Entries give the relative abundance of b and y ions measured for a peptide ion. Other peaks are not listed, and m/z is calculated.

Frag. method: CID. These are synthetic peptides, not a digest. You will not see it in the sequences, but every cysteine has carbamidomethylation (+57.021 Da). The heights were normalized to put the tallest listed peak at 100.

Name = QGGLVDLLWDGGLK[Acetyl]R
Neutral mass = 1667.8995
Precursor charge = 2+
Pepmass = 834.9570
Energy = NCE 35
Mass | Rel. Int. % | annotation
345.224 | 6 | y2
356.193 | 3 | b4
437.233 | 2 | y7++
455.261 | 4 | b5
458.309 | 4 | y3
515.330 | 9 | y4
570.288 | 6 | b6
572.352 | 46 | y5
657.364 | 2 | y11++
683.372 | 7 | b7
687.378 | 51 | y6
742.417 | 3 | y13++
770.928 | 3 | y14++
796.456 | 21 | b8
873.458 | 100 | y7
982.536 | 11 | b9
986.542 | 50 | y8
1097.563 | 16 | b10
1099.626 | 26 | y9
1154.584 | 2 | b11
1211.605 | 2 | b12
1214.653 | 48 | y10
1313.721 | 13 | y11
1324.690 | 3 | b13
1426.805 | 3 | y12
1494.795 | 7 | b14

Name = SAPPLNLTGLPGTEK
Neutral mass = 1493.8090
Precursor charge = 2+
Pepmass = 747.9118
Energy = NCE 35
Mass | Rel. Int. % | annotation
531.277 | 7 | y5
668.877 | 100 | y13++
693.393 | 2 | b7
701.383 | 2 | y7
794.441 | 1 | b8
802.430 | 3 | y8
915.515 | 1 | y9
964.546 | 4 | b10
1029.557 | 1 | y10
1239.694 | 2 | y12

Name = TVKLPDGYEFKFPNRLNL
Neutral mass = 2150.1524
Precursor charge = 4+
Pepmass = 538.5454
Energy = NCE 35
Mass | Rel. Int. % | annotation
201.123 | 6 | b2
327.695 | 2 | b6++
363.716 | 2 | y6++
426.896 | 3 | b11+++
437.251 | 9 | y7++
442.302 | 3 | b4
480.926 | 9 | y11+++
499.933 | 4 | y12+++
501.298 | 7 | y8++
502.258 | 5 | b9++
508.270 | 1 | b13+++
570.626 | 2 | y14+++
574.832 | 30 | y9++
575.793 | 35 | b10++
629.373 | 2 | y5
636.012 | 2 | b16+++
639.354 | 50 | y10++
639.840 | 61 | b11++
651.019 | 100 | y16+++
654.382 | 3 | b6
674.027 | 7 | b17+++
684.042 | 4 | y17+++
711.404 | 4 | b7
713.374 | 2 | b12++
720.885 | 5 | y11++
726.426 | 3 | y6
749.396 | 7 | y12++
806.910 | 1 | y13++
855.436 | 3 | y14++
873.494 | 2 | y7
874.467 | 3 | b8
911.978 | 1 | y15++

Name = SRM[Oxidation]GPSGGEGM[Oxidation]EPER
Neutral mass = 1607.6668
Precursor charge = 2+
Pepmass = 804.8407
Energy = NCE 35
Mass | Rel. Int. % | annotation
304.162 | 6 | y2
345.155 | 2 | b7++
401.214 | 14 | y3
432.182 | 2 | y7++
448.197 | 1 | b4
530.257 | 5 | y4
540.216 | 1 | b11++
581.246 | 2 | y11++
604.737 | 1 | b12++
609.756 | 4 | y12++
632.282 | 9 | b6
653.264 | 1 | b13++
677.292 | 2 | y5
683.274 | 33 | y13++
689.304 | 1 | b7
717.785 | 7 | b14++
734.314 | 13 | y6
761.325 | 100 | y14++
863.356 | 2 | y7
875.368 | 9 | b9
920.378 | 8 | y8
932.389 | 1 | b10
977.399 | 14 | y9
1064.431 | 2 | y10
1161.484 | 6 | y11
1218.505 | 13 | y12
1305.520 | 3 | b13
1365.541 | 8 | y13
1434.562 | 2 | b14

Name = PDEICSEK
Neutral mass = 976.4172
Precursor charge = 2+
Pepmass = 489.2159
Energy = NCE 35
Mass | Rel. Int. % | annotation
147.113 | 4 | y1
213.087 | 37 | b2
276.155 | 5 | y2
342.130 | 33 | b3
363.187 | 17 | y3
383.176 | 1 | y6++
440.689 | 2 | y7++
455.214 | 17 | b4
523.218 | 54 | y4
615.244 | 6 | b5
636.302 | 50 | y5
702.276 | 3 | b6
765.345 | 100 | y6
831.319 | 12 | b7
880.372 | 89 | y7

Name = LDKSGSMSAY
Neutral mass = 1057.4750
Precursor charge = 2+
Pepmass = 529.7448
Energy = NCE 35
Mass | Rel. Int. % | annotation
182.081 | 50 | y1
229.118 | 17 | b2
253.118 | 19 | y2
340.150 | 14 | y3
357.213 | 9 | b3
360.173 | 1 | b7++
403.689 | 4 | b8++
415.689 | 2 | y8++
439.208 | 26 | b9++
444.245 | 6 | b4
471.191 | 9 | y4
501.267 | 9 | b5
558.223 | 5 | y5
588.299 | 9 | b6
615.244 | 5 | y6
702.276 | 20 | y7
719.339 | 30 | b7
806.371 | 28 | b8
830.371 | 45 | y8
877.408 | 100 | b9
945.398 | 12 | y9